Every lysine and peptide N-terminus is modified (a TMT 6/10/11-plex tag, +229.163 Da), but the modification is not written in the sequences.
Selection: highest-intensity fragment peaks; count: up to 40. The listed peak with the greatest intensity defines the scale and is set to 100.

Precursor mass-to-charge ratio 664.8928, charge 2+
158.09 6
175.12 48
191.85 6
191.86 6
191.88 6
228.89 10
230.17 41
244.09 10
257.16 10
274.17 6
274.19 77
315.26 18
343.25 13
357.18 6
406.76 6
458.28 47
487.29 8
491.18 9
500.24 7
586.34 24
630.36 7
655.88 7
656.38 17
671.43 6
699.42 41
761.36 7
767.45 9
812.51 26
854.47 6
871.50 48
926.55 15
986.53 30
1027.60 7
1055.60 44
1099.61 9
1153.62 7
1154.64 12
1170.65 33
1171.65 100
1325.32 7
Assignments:
* 274.19 = y2
* 871.50 = y7
* 175.12 = y1
* 458.28 = b2
* 1055.60 = b7
* 230.17 = whole tag
* 699.42 = b4
* 986.53 = y8
* 812.51 = b5
* 586.34 = b3
* 315.26 = a1
* 656.38 = precursor-NH3++
* 926.55 = b6
* 343.25 = b1
* 257.16 = y2-NH3
* 244.09 = internal-DQ
* 1027.60 = a7
* 630.36 = y5
* 500.24 = y4-NH3
* 655.88 = precursor-H2O++
* 671.43 = a4
* 357.18 = internal-DQL
* 854.47 = y7-NH3
* 158.09 = y1-NH3
Peptide matches:
  IDQLINEVR	99%
Modified residues: only the fixed ones
Error: +3.6 ppm
Intensity explained: 70%
Bonds covered: 8 of 8
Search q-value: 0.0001
Source protein: Ribosome-binding factor A (rbfA, A0AAP8J114)
Organism: Lacticaseibacillus rhamnosus
Neutral mass: 1327.771 Da
Order taken from the database: none

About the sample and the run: Origin (species): Lacticaseibacillus rhamnosus. Sample details: strain: BS-Pro-8 (KCTC 15876BP); material: bacterial vesicles (extracellular vesicles and cell-derived vesicles, pooled); method: TMT 6-plex, nano-LC C18, Orbitrap Exploris 480; tmt channels: extracellular vesicles and cell-derived vesicles. For digestion, trypsin was used. Ions fragmented via HCD.